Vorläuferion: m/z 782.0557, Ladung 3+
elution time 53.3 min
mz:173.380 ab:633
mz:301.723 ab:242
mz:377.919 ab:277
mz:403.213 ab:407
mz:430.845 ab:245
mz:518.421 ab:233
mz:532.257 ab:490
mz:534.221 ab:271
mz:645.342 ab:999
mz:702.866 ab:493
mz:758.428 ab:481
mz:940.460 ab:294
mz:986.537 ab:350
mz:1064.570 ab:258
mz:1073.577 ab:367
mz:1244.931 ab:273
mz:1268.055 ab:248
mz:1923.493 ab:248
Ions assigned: y3 403.213; y4 532.257; int(PSFSD) 534.221; y5 645.342; y12²⁺ 702.866; y6 758.428; y8 986.537; y9 1073.577
Best match: SGSEFVVYAPSFSDIILEMPR (fairly confident)
Precursor error: -0.2 ppm; Bonds covered: 7 of 20; Source protein: tRNA (adenine(58)-N(1))-methyltransferase TrmI (trmI, A0A0D8FX65); Position in protein: 59-79; Protein's organism: Ferrimicrobium acidiphilum; Measured neutral mass: 2343.145 Da

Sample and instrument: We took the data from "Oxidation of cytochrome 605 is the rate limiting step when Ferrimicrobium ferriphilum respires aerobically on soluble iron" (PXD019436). organism=Ferrimicrobium acidiphilum DSM 19497. Sample conditions: strain: DSM 19497; material: cells. The digesting enzyme was trypsin. The measurements used Orbitrap Fusion as the mass spectrometer and HCD for fragmentation.